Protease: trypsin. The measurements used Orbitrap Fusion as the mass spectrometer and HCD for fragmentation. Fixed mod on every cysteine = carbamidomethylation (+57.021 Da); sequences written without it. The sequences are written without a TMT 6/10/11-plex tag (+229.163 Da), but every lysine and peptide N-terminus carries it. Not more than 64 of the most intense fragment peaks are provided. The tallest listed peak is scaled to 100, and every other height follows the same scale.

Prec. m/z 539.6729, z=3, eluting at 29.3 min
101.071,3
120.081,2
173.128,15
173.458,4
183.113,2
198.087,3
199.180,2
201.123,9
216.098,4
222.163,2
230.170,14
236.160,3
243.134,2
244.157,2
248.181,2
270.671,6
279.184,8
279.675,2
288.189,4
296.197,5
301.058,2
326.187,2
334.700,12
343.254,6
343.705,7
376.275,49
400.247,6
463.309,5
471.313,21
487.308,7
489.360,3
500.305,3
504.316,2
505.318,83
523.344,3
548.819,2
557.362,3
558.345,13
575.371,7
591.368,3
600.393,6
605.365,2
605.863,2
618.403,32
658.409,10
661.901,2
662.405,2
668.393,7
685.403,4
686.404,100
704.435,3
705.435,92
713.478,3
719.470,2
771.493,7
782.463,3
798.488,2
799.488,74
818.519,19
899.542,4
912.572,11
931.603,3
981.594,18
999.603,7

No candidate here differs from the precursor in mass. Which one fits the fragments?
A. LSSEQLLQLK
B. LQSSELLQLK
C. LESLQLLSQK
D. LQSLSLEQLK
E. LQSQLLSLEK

Final answer: E, LQSQLLSLEK.

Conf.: strong
Ion assignments:
376.28,y1
505.32,y2
618.40,y3
705.44,y4
818.52,y5
931.60,y6
343.25,b1
471.31,b2
558.35,b3
686.40,b4
799.49,b5
912.57,b6
999.60,b7
487.31,y2-H2O
244.16,y2-H2O++
600.39,y3-H2O
668.39,b4-H2O
782.46,b5-NH3
981.59,b7-H2O
658.41,a4
771.49,a5
173.13,int. LS-CO
183.11,int. LS-H2O
198.09,int. QS-H2O
201.12,int. LS
216.10,int. QS
243.13,int. LE
101.07,Imm-Q
230.17,tag ion